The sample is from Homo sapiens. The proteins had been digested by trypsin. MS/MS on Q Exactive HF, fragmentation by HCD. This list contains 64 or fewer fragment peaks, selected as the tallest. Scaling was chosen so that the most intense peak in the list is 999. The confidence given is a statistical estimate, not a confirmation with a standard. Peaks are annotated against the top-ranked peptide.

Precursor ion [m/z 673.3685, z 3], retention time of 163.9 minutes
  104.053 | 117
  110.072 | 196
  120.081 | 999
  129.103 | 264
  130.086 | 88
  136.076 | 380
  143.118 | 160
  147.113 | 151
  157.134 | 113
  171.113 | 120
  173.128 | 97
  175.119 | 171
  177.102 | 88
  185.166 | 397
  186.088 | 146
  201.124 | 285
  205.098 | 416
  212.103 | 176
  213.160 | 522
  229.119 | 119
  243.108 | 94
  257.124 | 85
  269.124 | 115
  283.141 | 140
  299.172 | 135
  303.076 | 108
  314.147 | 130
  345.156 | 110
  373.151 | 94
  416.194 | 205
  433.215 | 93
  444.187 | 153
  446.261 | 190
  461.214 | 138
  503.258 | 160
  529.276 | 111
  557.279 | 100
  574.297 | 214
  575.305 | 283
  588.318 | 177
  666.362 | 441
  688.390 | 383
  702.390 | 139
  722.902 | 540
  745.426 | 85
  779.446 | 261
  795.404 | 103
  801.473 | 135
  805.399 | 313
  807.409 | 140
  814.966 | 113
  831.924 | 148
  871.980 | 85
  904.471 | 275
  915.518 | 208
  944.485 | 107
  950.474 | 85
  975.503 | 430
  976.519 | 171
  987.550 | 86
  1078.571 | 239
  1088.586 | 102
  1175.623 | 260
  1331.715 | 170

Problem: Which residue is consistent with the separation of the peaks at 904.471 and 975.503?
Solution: Gap: 71.032 | Match: alanine (A) | Residue mass: 71.037

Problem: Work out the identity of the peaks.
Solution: 120.081 -> imm F, 143.118 -> internal LG-CO, 171.113 -> internal LG, 173.128 -> internal SL-CO, 175.119 -> y1, 177.102 -> a2, 186.088 -> internal AN, 201.124 -> internal SL, 205.098 -> b2, 243.108 -> internal GAN, 257.124 -> internal ANA, 299.172 -> internal NAI, 314.147 -> internal GANA, 373.151 -> b4-NH3, 444.187 -> b5-NH3, 461.214 -> b5, 503.258 -> y5, 557.279 -> b6-NH3, 574.297 -> b6, 588.318 -> y12^2+, 666.362 -> y14^2+, 702.390 -> y7, 722.902 -> b15^2+, 779.446 -> y16^2+, 805.399 -> y8, 814.966 -> y17^2+, 871.980 -> y18^2+, 904.471 -> y9, 975.503 -> y10, 1088.586 -> y11, 1175.623 -> y12, 1331.715 -> y14

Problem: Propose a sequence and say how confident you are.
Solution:
  FGANAILGVSLAVCKAGAAER - 0.99

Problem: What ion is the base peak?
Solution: m/z 120.081 is assigned as imm F, that is, the immonium ion of phenylalanine.

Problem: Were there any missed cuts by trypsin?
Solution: Missed after K15; count 1.